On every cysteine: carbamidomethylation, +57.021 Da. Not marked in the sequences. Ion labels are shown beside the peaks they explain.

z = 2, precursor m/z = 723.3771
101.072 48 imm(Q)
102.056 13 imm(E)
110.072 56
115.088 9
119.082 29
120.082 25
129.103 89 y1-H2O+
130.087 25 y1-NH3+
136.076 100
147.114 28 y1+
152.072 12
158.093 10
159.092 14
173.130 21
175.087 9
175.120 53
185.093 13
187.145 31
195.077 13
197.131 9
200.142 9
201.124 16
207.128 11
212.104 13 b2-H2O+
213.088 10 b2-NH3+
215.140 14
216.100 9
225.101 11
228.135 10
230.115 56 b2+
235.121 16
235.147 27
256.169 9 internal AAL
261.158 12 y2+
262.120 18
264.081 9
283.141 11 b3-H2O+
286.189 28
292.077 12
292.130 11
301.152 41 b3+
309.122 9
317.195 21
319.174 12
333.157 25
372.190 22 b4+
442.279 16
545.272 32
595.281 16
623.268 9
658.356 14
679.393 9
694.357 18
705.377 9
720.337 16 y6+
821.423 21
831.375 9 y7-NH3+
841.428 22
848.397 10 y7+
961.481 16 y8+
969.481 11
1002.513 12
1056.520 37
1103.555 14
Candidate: TQAALLQAMQENK, probability 99%
PTMs: none | Formula: C60H104N18O21S | Theoretical neutral mass: 1444.7344 Da | Error: +3.6 ppm | Bond coverage: 8 of 12 | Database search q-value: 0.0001 | Protein: Putative methanol dehydrogenase regulatory protein (moxR, Q1PVI8) | Protein positions: 132-144 | Precursor neutral mass: 1444.740 Da

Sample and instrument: The study covers Candidatus Kuenenia stuttgartensis and Candidatus Brocadia sapporoensis. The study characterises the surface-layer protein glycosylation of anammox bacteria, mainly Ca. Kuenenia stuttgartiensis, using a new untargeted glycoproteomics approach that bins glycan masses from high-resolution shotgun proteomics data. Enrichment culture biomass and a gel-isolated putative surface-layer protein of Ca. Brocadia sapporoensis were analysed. Experimental condition: material: enrichment culture biomass. The proteins underwent trypsin digestion. The mass spectrometer used was Q Exactive, with HCD as the fragmentation method.